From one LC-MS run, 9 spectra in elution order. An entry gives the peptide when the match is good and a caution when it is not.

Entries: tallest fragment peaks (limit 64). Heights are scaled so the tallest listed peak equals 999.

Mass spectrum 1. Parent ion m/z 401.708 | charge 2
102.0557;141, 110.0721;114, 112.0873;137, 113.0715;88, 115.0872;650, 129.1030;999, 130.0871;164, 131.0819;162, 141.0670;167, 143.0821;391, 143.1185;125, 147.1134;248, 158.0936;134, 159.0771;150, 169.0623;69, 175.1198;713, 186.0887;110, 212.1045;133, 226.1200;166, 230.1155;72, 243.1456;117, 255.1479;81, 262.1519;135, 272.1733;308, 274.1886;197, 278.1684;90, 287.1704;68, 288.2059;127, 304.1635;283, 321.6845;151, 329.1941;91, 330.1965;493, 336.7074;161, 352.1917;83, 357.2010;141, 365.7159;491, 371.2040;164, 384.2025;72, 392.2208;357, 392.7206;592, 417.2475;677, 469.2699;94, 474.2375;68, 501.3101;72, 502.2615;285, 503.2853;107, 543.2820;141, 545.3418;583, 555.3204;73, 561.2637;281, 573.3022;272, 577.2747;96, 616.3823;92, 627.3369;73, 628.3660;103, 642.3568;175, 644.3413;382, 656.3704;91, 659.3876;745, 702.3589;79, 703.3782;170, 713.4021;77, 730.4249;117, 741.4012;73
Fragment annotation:
mz,ion
175.1198,y1+
272.1733,y2+
502.2615,y4+
573.3022,y5+
644.3413,y6+
159.0771,b2+
230.1155,b3+
158.0936,y1-NH3+
255.1479,y2-NH3+
141.0670,b2-H2O+
212.1045,b3-H2O+
131.0819,a2+
102.0557,Imm-E
112.0873,Imm-R-NH3
Likeliest peptide: GTAATEPR
Match probability: 0.80
Precursor neutral mass: 801.401 Da

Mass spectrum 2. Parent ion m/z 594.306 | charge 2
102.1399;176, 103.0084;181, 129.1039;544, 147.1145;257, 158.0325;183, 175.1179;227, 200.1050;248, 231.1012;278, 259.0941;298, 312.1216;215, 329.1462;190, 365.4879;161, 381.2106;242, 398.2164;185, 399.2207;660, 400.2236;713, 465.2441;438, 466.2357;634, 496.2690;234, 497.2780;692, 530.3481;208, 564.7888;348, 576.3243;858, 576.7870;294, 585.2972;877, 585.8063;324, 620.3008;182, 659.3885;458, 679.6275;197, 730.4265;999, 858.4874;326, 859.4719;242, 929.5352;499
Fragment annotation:
mz,ion
147.1145,y1+
530.3481,y4+
659.3885,y5+
730.4265,y6+
858.4874,y7+
929.5352,y8+
259.0941,b2+
129.1039,y1-H2O+
312.1216,b3-H2O+
231.1012,a2+
585.2972,precursor-H2O++
329.1462,internal EAQ
Likeliest peptide: EEAQAENIRK
Match probability: 0.98
Share of listed intensity explained: 41%
Precursor neutral mass: 1186.597 Da

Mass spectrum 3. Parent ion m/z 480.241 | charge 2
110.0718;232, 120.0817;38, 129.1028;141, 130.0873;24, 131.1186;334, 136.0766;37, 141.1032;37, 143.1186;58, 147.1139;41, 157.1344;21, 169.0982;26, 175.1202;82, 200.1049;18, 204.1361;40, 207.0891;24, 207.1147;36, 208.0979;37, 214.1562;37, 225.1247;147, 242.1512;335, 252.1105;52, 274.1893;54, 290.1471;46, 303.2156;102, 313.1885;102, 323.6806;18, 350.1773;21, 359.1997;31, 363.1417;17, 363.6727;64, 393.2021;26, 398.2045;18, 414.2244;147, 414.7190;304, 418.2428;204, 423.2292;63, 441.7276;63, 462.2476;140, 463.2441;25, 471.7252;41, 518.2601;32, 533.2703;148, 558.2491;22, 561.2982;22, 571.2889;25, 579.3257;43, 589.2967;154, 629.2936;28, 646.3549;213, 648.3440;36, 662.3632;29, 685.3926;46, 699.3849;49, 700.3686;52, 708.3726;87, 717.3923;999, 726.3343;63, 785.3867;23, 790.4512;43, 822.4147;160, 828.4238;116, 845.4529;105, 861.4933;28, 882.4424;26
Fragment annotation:
mz,ion
175.1202,y1+
579.3257,y5+
708.3726,y6+
822.4147,y7+
252.1105,b2+
363.1417,b3-H2O+
471.7252,precursor-NH3++
110.0718,Imm-H
136.0766,Imm-Y
Likeliest peptide: HNEGLYAR
Match probability: 0.65
Precursor neutral mass: 958.467 Da
Probably co-isolated: LQALDDRK/2 at m/z 479.77, with y1+ 147.1139, b2+ 242.1512, y2+ 303.2156, b3+ 313.1885, y3+ 418.2428, y4+ 533.2703, y5+ 646.3549, y6+ 717.3923, y7+ 845.4529

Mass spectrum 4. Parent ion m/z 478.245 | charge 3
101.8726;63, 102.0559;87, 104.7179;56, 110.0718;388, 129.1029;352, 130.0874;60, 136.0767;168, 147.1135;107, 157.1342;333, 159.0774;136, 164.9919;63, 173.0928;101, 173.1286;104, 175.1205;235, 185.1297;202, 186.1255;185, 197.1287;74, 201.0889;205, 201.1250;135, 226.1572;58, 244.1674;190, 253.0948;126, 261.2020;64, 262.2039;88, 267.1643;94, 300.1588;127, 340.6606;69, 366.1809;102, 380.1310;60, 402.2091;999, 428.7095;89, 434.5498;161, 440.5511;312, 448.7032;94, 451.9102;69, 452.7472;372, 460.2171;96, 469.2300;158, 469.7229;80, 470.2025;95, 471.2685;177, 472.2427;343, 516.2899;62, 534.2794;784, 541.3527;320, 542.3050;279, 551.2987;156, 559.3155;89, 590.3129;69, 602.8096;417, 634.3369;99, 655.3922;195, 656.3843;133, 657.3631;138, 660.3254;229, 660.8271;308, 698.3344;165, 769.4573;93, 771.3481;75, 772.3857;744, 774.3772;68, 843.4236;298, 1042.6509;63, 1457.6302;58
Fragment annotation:
mz,ion
175.1205,y1+
267.1643,y4++
452.7472,y7++
534.2794,y8++
602.8096,y9++
402.2091,y9+++
660.3254,y10++
440.5511,y10+++
366.1809,b3+
516.2899,y4-NH3+
774.3772,y6-NH3+
201.1250,a2+
472.2427,precursor-H2O+++
102.0559,Imm-E
110.0718,Imm-H
136.0767,Imm-Y
660.8271,y10++ iso1
Likeliest peptide: LDHYLEETTRR
Match probability: 0.95
Share of listed intensity explained: 43%
Precursor neutral mass: 1431.713 Da
Probably co-isolated: AEVLAAGPAR/2 at m/z 477.77, with b2+ 201.0889, b3+ 300.1588, y5+ 471.2685, y6+ 542.3050, y7+ 655.3922

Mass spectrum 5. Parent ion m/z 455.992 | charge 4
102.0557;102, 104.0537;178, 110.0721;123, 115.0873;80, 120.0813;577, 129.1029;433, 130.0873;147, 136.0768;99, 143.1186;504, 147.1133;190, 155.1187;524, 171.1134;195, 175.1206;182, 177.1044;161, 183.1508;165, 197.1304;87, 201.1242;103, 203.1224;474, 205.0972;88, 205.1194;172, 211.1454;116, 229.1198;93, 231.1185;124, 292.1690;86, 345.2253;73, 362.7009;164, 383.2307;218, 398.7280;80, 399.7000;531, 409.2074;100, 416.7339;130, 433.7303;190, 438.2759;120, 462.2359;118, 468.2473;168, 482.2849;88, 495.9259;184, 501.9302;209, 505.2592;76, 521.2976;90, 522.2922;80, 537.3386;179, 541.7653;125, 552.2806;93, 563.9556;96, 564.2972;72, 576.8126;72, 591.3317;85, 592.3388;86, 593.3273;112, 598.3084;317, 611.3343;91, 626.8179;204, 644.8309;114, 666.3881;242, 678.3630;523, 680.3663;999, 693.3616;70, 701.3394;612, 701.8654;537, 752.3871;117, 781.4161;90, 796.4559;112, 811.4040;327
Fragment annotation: no assignments
Likeliest peptide: not identified
Precursor neutral mass: 1819.939 Da

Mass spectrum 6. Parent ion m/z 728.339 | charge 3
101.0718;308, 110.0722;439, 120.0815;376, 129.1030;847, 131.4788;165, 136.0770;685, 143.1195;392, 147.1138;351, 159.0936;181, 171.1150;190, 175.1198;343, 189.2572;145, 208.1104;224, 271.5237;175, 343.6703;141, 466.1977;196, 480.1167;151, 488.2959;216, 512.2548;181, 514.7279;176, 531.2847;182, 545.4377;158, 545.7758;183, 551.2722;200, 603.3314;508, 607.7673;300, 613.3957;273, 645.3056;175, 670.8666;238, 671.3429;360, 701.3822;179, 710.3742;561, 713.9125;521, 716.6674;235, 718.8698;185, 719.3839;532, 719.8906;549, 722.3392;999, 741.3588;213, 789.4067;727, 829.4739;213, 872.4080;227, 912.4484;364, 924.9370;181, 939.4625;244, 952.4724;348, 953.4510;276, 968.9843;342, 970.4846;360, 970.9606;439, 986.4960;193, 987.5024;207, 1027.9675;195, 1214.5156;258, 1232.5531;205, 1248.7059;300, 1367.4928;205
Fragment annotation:
mz,ion
175.1198,y1+
488.2959,y4+
603.3314,y5+
789.4067,y6+
952.4724,y7+
512.2548,y8++
1027.9675,y17++
514.7279,b9-H2O++
1214.5156,b11-NH3+
607.7673,b11-NH3++
101.0718,a1+
722.3392,precursor-H2O+++
120.0815,Imm-F
136.0770,Imm-Y
159.0936,Imm-W
Likeliest peptide: QDGTERPFDNAYWDNKAR
Match probability: 0.90
Share of listed intensity explained: 33%
Precursor neutral mass: 2181.995 Da

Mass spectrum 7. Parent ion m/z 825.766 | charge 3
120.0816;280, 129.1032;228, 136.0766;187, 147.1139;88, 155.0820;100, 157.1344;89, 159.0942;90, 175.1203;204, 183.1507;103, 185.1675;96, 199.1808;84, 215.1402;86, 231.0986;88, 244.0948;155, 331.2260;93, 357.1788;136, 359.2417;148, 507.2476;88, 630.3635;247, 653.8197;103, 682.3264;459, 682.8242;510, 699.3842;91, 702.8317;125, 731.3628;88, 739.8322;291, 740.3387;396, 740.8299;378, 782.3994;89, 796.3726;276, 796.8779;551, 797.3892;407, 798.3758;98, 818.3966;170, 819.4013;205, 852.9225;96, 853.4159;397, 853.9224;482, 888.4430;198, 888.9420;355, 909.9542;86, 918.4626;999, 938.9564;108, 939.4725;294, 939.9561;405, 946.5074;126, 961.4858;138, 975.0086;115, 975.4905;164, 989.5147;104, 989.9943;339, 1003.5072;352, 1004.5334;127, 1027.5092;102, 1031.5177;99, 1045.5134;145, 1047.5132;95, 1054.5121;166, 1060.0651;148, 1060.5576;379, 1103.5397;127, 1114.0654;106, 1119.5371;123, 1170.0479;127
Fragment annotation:
mz,ion
175.1203,y1+
331.2260,y2+
630.3635,y5+
918.4626,y17++
975.0086,y18++
1003.5072,y19++
1060.0651,y20++
244.0948,b2+
357.1788,b3+
1027.5092,y9-NH3+
909.9542,y17-NH3++
120.0816,Imm-F
136.0766,Imm-Y
Likeliest peptide: QDILGLPAAGGFYQGDIEAIDRR
Match probability: 0.90
Share of listed intensity explained: 23%
Precursor neutral mass: 2474.276 Da

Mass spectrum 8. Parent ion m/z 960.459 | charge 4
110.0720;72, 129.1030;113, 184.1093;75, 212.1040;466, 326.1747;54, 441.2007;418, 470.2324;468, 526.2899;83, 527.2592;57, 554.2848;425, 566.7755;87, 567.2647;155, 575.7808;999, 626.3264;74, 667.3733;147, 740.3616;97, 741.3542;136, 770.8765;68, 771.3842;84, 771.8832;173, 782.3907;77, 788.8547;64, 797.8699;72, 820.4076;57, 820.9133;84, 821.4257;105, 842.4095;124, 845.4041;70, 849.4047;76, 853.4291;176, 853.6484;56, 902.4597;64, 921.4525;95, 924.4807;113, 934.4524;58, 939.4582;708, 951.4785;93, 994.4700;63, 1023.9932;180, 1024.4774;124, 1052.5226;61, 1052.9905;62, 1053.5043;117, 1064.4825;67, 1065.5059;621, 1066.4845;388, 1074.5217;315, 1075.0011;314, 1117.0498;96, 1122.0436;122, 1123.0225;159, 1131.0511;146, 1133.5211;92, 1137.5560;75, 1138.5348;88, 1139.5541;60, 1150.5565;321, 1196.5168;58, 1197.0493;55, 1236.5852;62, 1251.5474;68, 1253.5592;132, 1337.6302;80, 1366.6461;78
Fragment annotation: no assignments
Likeliest peptide: not identified
Precursor neutral mass: 3837.807 Da

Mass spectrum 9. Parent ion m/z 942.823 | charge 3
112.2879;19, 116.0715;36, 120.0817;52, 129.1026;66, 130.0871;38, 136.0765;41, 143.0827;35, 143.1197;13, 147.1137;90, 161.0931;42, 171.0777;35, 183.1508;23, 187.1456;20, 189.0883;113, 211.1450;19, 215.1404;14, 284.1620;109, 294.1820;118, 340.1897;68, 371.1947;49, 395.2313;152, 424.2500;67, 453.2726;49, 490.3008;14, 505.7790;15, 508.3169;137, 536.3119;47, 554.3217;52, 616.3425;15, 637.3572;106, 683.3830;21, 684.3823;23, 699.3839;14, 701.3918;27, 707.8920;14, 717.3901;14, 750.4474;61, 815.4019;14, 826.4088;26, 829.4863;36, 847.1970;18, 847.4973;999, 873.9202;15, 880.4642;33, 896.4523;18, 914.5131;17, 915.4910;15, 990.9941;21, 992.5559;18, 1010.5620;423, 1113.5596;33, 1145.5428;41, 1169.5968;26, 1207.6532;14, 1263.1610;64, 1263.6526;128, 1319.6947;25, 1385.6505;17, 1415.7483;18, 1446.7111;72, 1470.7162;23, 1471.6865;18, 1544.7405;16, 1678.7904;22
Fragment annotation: no assignments
Likeliest peptide: none found
Precursor neutral mass: 2825.447 Da

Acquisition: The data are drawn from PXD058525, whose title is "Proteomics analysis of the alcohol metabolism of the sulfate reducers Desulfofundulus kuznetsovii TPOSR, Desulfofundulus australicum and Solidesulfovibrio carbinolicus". Sample details: material: cells; genotype: wild type; treatment: electron donor: methanol; dose: 20 mM; medium: sulfate basal medium with cobalt and vitamin B12; time: mid-exponential phase. Proteins were cut into peptides with trypsin. For these measurements the instrument was Orbitrap Exploris 480 and fragmentation was done by HCD.